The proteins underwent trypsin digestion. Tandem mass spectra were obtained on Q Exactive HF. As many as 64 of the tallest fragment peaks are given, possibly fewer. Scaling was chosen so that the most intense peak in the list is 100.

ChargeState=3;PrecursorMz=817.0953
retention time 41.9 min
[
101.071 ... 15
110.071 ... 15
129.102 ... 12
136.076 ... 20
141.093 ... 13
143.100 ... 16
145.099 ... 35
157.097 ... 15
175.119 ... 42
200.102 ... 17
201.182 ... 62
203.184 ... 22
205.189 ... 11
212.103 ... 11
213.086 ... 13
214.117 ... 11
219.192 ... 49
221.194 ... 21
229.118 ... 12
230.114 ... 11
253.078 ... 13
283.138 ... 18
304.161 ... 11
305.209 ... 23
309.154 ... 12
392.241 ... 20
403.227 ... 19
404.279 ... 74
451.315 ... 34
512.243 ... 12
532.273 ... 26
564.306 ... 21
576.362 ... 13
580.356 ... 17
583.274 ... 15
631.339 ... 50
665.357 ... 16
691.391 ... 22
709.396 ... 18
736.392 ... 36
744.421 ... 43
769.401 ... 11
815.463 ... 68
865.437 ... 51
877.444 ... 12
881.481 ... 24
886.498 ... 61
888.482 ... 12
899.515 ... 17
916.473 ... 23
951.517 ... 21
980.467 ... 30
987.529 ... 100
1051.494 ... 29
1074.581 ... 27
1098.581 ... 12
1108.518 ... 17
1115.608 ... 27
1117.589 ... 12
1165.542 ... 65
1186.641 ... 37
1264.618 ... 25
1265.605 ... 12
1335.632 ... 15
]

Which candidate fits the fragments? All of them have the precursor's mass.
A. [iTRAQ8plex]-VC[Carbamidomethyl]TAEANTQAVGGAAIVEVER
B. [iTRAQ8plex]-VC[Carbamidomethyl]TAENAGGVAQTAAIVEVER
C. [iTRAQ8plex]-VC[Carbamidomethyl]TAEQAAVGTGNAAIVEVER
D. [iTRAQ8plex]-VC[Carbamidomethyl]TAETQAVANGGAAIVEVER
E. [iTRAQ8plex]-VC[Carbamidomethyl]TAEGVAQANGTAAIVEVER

The peptide is [iTRAQ8plex]-VC[Carbamidomethyl]TAENAGGVAQTAAIVEVER (B).

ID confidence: 99%
Annotated peaks:
imm. Q	101.071
int GV-CO	129.102
int GV	157.097
y1	175.119
int AQ	200.102
int QT-H2O	212.103
int GGV	214.117
int VE	229.118
int QT	230.114
y2	304.161
tag ion	305.209
y3	403.227
b1	404.279
y4	532.273
b2	564.306
y5	631.339
b3	665.357
b4	736.392
y6	744.421
y7	815.463
b5	865.437
y8	886.498
y9	987.529
y10-NH3	1098.581
y10	1115.608
y11	1186.641